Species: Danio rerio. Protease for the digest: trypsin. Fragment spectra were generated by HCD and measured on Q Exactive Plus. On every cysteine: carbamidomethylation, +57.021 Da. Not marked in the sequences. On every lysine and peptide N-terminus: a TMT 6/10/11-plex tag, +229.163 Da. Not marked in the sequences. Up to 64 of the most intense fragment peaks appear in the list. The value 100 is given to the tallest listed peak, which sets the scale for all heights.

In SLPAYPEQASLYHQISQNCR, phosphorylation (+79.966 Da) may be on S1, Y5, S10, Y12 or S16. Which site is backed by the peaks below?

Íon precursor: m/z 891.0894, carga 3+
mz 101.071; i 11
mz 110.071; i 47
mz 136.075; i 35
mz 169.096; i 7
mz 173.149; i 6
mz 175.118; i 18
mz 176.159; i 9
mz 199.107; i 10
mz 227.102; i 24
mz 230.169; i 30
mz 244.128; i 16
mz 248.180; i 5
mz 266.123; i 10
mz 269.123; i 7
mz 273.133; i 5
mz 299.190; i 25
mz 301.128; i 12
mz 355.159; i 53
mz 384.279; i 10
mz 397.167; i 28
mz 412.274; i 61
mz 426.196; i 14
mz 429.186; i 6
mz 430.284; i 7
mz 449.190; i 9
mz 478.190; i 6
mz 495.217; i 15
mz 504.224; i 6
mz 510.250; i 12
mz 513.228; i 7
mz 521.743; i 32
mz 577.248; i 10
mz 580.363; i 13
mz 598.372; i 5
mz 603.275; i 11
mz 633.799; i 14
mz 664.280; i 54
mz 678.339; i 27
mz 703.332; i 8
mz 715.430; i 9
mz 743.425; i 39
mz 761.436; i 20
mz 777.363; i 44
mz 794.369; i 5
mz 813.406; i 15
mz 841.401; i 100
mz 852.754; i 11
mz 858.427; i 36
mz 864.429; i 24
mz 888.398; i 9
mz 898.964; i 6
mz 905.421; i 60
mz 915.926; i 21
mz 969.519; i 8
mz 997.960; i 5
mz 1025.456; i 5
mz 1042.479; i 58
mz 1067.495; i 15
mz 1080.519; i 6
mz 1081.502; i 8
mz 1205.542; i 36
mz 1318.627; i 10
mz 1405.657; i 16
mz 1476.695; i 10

Site = S1; peptide = S(+79.97)LPAYPEQASLYHQISQNCR. The ion evidence from b1 at 397.167, b2 at 510.250 and b4 at 678.339 matches a modified S1 and not a modification on Y5. With the modification on S1 there is a fit to b1 at 397.167, b4 at 678.339 and b5 at 841.401; with it on S10 there is not. Compatible with b1 at 397.167, b5 at 841.401 and y9 at 1205.542: S1. Not compatible: Y12.

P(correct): 99%
Peak labels:
101.071 → imm(Q)
110.071 → imm(H)
136.075 → imm(Y)
169.096 → int. PA
175.118 → y1
199.107 → int. PE-28
227.102 → int. PE
230.169 → tag ion
266.123 → int. HQ
273.133 → int. YH-28
301.128 → int. YH
355.159 → int. PEQ
397.167 → b1
412.274 → b2-98
426.196 → int. PEQA
429.186 → int. YHQ
449.190 → y3
510.250 → b2
513.228 → y8-17^2
521.743 → y8^2
577.248 → y4
580.363 → b4-98
603.275 → y9^2
664.280 → y5
678.339 → b4
703.332 → y11^2
743.425 → b5-98
777.363 → y6
794.369 → y13-17^2
813.406 → a5
841.401 → b5
858.427 → parent-98^3
888.398 → y7-17
898.964 → b14-98^2
905.421 → y7
915.926 → y15^2
969.519 → b7-98
1025.456 → y8-17
1042.479 → y8
1067.495 → b7
1081.502 → y18^2
1205.542 → y9
1318.627 → y10
1405.657 → y11
1476.695 → y12